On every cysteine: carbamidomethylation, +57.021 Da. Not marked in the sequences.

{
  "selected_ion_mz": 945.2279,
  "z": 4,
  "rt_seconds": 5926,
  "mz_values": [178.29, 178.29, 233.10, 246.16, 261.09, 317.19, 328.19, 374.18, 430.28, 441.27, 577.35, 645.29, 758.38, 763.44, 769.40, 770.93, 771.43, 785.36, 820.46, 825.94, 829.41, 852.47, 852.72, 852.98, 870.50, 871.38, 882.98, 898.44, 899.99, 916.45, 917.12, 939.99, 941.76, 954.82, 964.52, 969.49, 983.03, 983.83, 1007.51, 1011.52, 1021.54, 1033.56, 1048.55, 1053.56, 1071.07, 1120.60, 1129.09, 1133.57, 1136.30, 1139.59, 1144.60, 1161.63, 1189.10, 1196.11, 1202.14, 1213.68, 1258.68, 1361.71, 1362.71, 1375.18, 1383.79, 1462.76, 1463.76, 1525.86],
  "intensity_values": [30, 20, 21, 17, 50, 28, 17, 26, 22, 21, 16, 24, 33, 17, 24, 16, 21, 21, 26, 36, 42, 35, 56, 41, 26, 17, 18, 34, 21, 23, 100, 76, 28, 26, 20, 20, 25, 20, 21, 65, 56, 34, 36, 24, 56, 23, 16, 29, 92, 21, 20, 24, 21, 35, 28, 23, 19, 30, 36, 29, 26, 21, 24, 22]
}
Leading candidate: AAIEEMLASLPAEWCNIDILVNNAGLALGM[+15.9949]EPAHK (prob. 90%)
Mods: oxidation on M30
Intensity explained: 36%
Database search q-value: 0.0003
Protein: NADP-dependent 3-hydroxy acid dehydrogenase YdfG (ydfG, Q8X505)
Residues: 59-93
Taxon: Escherichia coli
Precursor neutral mass: 3776.882 Da
Identified fragments: y25+++ = 917.12, y18++ = 939.99, b10-H2O = 1011.52, b8 = 829.41, y16++ = 825.94, y8 = 898.44, b7 = 758.38, y25++ = 1375.18, y21++ = 1133.57, y26+++ = 954.82, y20++ = 1053.56, y15++ = 769.40, b6 = 645.29, b9 = 916.45, y28+++ = 1007.51, int DILV = 441.27, y7 = 785.36, y11 = 1139.59, y27+++ = 983.83, y9 = 969.49
Apparently also in the isolation window: EMLPLVDKPLIQYVVNECIAAGITEIVLVTHSSK (4+, m/z 945.77): b2 = 261.09, b3 = 374.18, y7 = 771.43, y8 = 870.50, y11 = 1213.68, y13 = 1383.79, y15 = 1525.86

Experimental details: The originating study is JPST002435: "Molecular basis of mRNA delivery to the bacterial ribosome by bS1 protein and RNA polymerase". The sample was obtained from Escherichia coli. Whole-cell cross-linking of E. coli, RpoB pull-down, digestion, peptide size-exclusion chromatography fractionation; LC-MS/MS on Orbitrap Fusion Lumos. Sample conditions: fraction: peptide SEC fraction 5. Digestion of the proteins employed trypsin. Spectra were recorded on Orbitrap Fusion Lumos using HCD fragmentation.